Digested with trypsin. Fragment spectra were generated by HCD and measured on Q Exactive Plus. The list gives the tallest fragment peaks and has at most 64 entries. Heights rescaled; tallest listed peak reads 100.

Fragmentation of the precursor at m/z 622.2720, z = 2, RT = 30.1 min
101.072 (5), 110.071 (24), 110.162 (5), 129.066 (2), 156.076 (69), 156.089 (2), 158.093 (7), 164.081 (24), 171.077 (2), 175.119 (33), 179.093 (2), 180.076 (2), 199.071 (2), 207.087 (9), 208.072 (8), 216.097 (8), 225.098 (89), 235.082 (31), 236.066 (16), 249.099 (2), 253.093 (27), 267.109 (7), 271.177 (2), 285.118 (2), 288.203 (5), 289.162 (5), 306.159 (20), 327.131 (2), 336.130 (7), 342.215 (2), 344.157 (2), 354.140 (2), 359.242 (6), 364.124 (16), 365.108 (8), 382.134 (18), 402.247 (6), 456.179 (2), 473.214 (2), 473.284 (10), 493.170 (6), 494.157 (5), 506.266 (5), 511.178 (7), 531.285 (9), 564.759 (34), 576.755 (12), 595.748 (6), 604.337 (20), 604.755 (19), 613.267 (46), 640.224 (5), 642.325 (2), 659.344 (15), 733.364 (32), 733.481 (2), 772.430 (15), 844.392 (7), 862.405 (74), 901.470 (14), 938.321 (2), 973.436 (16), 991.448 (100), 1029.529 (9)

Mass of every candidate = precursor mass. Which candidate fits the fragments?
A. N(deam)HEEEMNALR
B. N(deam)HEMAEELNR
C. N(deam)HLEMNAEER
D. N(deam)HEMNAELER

(A)
b and y ions with a match: 12 for A, 9 for B, 4 for C and 6 for D.

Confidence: high
Ions assigned:
| m/z | ion |
|---|---|
| 175.119 | y1 |
| 288.203 | y2 |
| 359.242 | y3 |
| 473.284 | y4 |
| 733.364 | y6 |
| 862.405 | y7 |
| 991.448 | y8 |
| 564.759 | y9^2 |
| 253.093 | b2 |
| 382.134 | b3 |
| 511.178 | b4 |
| 640.224 | b5 |
| 158.093 | y1-NH3 |
| 271.177 | y2-NH3 |
| 342.215 | y3-NH3 |
| 844.392 | y7-H2O |
| 973.436 | y8-H2O |
| 235.082 | b2-H2O |
| 236.066 | b2-NH3 |
| 364.124 | b3-H2O |
| 365.108 | b3-NH3 |
| 493.170 | b4-H2O |
| 494.157 | b4-NH3 |
| 938.321 | b8-H2O |
| 225.098 | a2 |
| 354.140 | a3 |
| 613.267 | precursor-H2O^2 |
| 249.099 | int. HE-H2O |
| 267.109 | int. HE |
| 110.071 | imm. H |